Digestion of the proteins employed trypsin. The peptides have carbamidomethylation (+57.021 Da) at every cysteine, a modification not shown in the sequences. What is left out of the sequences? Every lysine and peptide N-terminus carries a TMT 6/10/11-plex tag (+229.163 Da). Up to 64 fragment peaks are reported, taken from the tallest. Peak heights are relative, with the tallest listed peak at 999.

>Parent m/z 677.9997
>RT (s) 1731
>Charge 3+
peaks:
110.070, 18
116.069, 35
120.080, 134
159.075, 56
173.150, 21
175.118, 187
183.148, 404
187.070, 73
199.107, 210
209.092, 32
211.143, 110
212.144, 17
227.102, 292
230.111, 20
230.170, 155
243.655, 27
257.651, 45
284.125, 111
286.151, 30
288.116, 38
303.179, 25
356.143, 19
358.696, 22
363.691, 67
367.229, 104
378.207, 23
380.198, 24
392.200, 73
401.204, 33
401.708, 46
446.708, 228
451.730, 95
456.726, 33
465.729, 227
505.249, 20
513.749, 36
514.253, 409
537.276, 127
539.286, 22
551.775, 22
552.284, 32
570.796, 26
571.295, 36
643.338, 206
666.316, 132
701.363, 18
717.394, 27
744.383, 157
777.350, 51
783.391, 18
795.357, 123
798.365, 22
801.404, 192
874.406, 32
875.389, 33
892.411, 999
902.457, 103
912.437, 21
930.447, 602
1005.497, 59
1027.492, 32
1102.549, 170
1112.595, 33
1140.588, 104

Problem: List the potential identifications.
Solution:
#1 HFETGEPLPEESFQR (confidence 99%)

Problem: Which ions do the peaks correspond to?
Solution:
- y7, 892.411
- b6, 930.447
- b7^2, 514.253
- internal-PL-CO, 183.148
- internal-EP, 227.102
- y7^2, 446.708
- b6^2, 465.729
- internal-EP-CO, 199.107
- b3, 643.338
- b5, 801.404
- y1, 175.118
- y9, 1102.549
- b4, 744.383
- whole tag, 230.170
- imm. F, 120.080
- y5, 666.316
- y4, 537.276
- y6, 795.357
- internal-GEP, 284.125
- internal-PL, 211.143
- b8, 1140.588
- b1, 367.229
- a6, 902.457
- internal-GE, 187.070
- b5-H2O^2, 392.200
- b4-H2O^2, 363.691
- y8, 1005.497
- internal-TG, 159.075
- y6-H2O, 777.350
- b2^2, 257.651
- internal-ETG, 288.116
- b5^2, 401.204
- a8, 1112.595
- b6-H2O^2, 456.726
- y7-NH3, 875.389
- internal-EP-H2O, 209.092
- b7, 1027.492
- y7-H2O, 874.406
- y2-NH3, 286.151
- b8^2, 570.796
- y2, 303.179
- y9^2, 551.775
- b6-H2O, 912.437
- b7-H2O^2, 505.249
- internal-PEE, 356.143
- b5-H2O, 783.391
- imm. H, 110.070

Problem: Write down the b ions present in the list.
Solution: b1, b2, b3, b4, b5, b6, b7 and b8.

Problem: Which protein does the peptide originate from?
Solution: Peptidase_M3 domain-containing protein (HaLaN_24499, A0A699ZV73, Haematococcus lacustris), residues 63 to 77.

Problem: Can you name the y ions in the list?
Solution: y1, y2, y4, y5, y6, y7, y8 and y9.